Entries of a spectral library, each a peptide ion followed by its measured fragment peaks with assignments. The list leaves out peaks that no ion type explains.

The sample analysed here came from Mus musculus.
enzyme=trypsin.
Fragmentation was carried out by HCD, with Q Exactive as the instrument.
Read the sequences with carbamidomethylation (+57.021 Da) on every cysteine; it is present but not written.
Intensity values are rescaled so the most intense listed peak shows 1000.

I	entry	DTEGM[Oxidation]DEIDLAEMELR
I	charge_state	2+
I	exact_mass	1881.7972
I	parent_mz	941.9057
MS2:
976.475=1000 <y(8)>
748.365=560 <y(6)>
1089.558=536 <y(9)>
1333.626=412 <y(11)>
861.454=377 <y(7)>
677.329=342 <y(5)>
548.285=285 <y(4)>
1218.597=212 <y(10)>
288.202=209 <y(2)>
403.147=171 <b(4)>
199.072=163 <b(2)-H2O>
175.119=155 <y(1)>
1537.680=154 <y(13)>
328.113=146 <b(3)-H2O>
417.244=132 <y(3)>
385.135=128 <b(4)-H2O>
449.134=112 <internal-EGM[Oxidation]D>
776.240=112 <b(7)-H2O>
532.174=97 <b(5)-H2O>
217.082=94 <b(2)>
1473.677=89 <y(13)-CH4SO>
320.091=60 <internal-GM[Oxidation]D>
550.182=57 <b(5)>
909.904=53 <p-CH4SO^2+>
730.248=53 <b(7)-CH4SO>
189.087=49 <a(2)>
392.112=46 <internal-M[Oxidation]DE>
How sure: 0.99

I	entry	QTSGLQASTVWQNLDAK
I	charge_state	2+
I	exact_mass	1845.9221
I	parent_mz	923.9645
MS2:
874.441=1000 <b(9)>
1232.628=743 <y(11)>
1161.588=698 <y(10)>
357.139=686 <b(4)-NH3>
470.224=518 <b(5)-NH3>
915.461=491 <p-NH3^2+>
230.113=470 <b(2)>
560.301=456 <y(5)>
1360.676=435 <y(12)>
914.954=401 <p-H2O^2+>
973.499=375 <b(10)>
1343.656=359 <y(12)-NH3>
669.325=352 <b(7)-NH3>
218.149=325 <y(2)>
469.238=183 <b(5)-H2O>
487.252=173 <b(5)>
333.175=160 <y(3)>
688.362=159 <y(6)>
1074.547=157 <y(9)>
857.406=150 <b(9)-NH3>
212.102=146 <b(2)-H2O>
597.300=141 <b(6)-H2O>
374.168=141 <b(4)>
129.102=127 <y(1)-H2O>
671.337=120 <y(6)-NH3>
213.086=119 <b(2)-NH3>
How sure: 0.99

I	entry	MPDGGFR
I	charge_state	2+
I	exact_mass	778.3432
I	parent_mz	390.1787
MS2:
104.053=1000 <imm(M)>
324.657=796 <y(6)^2+>
70.066=750 <imm(P)>
436.229=489 <y(4)>
551.256=477 <y(5)>
648.307=328 <y(6)>
175.118=135 <y(1)>
213.086=96 <internal-PD>
185.091=69 <internal-PD-CO>
120.080=67 <imm(F)>
201.106=64 <a(2)>
315.653=64 <y(6)-H2O^2+>
88.039=28 <imm(D)>
How sure: 0.95